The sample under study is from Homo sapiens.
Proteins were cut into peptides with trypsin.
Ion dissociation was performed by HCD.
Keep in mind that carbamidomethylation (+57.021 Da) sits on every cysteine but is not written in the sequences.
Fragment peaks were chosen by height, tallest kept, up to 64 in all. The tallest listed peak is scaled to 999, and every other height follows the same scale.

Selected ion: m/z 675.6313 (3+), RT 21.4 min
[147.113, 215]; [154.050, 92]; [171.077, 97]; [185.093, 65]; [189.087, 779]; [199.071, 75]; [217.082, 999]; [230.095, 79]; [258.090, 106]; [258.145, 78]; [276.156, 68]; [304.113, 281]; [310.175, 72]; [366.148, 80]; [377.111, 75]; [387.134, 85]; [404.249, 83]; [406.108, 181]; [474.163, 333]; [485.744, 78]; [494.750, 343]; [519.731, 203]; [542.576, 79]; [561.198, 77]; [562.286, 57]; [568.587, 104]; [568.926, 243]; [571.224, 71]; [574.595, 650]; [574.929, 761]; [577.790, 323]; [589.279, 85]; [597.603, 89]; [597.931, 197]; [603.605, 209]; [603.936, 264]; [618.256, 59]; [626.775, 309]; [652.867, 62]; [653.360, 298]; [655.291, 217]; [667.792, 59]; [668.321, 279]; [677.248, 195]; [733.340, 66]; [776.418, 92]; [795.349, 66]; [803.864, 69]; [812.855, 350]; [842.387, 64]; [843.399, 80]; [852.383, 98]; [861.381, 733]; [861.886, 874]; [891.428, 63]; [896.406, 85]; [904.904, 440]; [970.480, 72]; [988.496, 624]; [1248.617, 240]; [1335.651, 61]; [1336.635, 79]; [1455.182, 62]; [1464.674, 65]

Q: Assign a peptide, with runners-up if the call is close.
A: SESPCESPYPN(+0.98)EKDKEK (very high)

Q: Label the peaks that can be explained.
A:
b2: 217.082
y14^2 13C: 861.886
a2: 189.087
y14^3 13C: 574.929
y14^2: 861.381
y14^3: 574.595
y8: 988.496
y15^2: 904.904
y13^2: 812.855
y8^2: 494.750
int(ESPC): 474.163
b3: 304.113
y11^2: 668.321
y15^3 13C: 603.936
y10: 1248.617
y1: 147.113
y15^3: 603.605
int(PC): 258.090
y14-18^2: 852.383
y6: 776.418
int(PCE): 387.134
y15-17^2: 896.406
y3: 404.249
int(PC-28): 230.095
y8-18^2: 485.744
y2-18: 258.145
b5: 561.198
int(CES): 377.111
b2-18: 199.071
y8-18: 970.480
y13-18^2: 803.864
y2: 276.156
int(SP): 185.093
y12: 1464.674
y7: 891.428
y11: 1335.651